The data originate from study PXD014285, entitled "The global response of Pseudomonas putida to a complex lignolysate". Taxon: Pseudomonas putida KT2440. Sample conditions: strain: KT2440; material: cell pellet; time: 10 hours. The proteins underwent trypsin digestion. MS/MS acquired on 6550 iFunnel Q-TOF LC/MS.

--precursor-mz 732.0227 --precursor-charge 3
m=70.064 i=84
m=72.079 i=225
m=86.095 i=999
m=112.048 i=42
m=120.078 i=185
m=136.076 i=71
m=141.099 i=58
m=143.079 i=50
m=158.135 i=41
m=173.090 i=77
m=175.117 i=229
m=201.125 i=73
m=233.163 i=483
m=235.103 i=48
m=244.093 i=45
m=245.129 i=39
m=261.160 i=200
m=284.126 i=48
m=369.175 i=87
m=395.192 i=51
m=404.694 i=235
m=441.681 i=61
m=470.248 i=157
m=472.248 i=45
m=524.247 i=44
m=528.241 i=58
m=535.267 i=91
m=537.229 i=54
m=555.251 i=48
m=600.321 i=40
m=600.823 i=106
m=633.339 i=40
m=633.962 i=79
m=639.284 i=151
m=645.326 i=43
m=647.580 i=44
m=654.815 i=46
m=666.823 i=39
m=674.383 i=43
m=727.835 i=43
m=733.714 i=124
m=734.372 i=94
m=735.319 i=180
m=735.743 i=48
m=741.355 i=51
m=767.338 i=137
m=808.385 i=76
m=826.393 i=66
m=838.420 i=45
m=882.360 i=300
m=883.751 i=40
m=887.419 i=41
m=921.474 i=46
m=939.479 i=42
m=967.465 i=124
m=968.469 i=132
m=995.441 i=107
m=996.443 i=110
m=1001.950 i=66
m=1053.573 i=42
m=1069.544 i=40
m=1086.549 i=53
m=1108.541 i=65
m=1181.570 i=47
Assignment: FIPADAEAVTALLDQDAYDR (90%)
PTMs: none
Elemental formula: C97H148N24O34
Monoisotopic mass: 2193.0590 Da
Error: -5.8 ppm
Matched intensity: 58%
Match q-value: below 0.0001
Protein: Glycine cleavage system H protein 1 (gcvH1, Q88P64)
Residues: 100-119
Fragment matches:
m=70.064 i=84 <immonium P>
m=72.079 i=225 <immonium V>
m=86.095 i=999 <immonium L/I>
m=112.048 i=42 <?>
m=120.078 i=185 <immonium F>
m=136.076 i=71 <immonium Y>
m=141.099 i=58 <?>
m=143.079 i=50 <?>
m=158.135 i=41 <?>
m=173.090 i=77 <internal-TA>
m=175.117 i=229 <y1>
m=201.125 i=73 <internal-VT>
m=233.163 i=483 <a2>
m=235.103 i=48 <?>
m=244.093 i=45 <internal-DQ>
m=245.129 i=39 <?>
m=261.160 i=200 <b2>
m=284.126 i=48 <internal-PAD>
m=369.175 i=87 <?>
m=395.192 i=51 <?>
m=404.694 i=235 <?>
m=441.681 i=61 <y7++>
m=470.248 i=157 <?>
m=472.248 i=45 <?>
m=524.247 i=44 <y4>
m=528.241 i=58 <?>
m=535.267 i=91 <?>
m=537.229 i=54 <?>
m=555.251 i=48 <?>
m=600.321 i=40 <?>
m=600.823 i=106 <?>
m=633.339 i=40 <?>
m=633.962 i=79 <?>
m=639.284 i=151 <y5>
m=645.326 i=43 <?>
m=647.580 i=44 <?>
m=654.815 i=46 <?>
m=666.823 i=39 <?>
m=674.383 i=43 <?>
m=727.835 i=43 <?>
m=733.714 i=124 <?>
m=734.372 i=94 <?>
m=735.319 i=180 <?>
m=735.743 i=48 <?>
m=741.355 i=51 <?>
m=767.338 i=137 <y6>
m=808.385 i=76 <?>
m=826.393 i=66 <?>
m=838.420 i=45 <?>
m=882.360 i=300 <y7>
m=883.751 i=40 <?>
m=887.419 i=41 <?>
m=921.474 i=46 <?>
m=939.479 i=42 <?>
m=967.465 i=124 <y18++>
m=968.469 i=132 <?>
m=995.441 i=107 <y8>
m=996.443 i=110 <y8 M+1>
m=1001.950 i=66 <?>
m=1053.573 i=42 <?>
m=1069.544 i=40 <?>
m=1086.549 i=53 <b11>
m=1108.541 i=65 <y9>
m=1181.570 i=47 <?>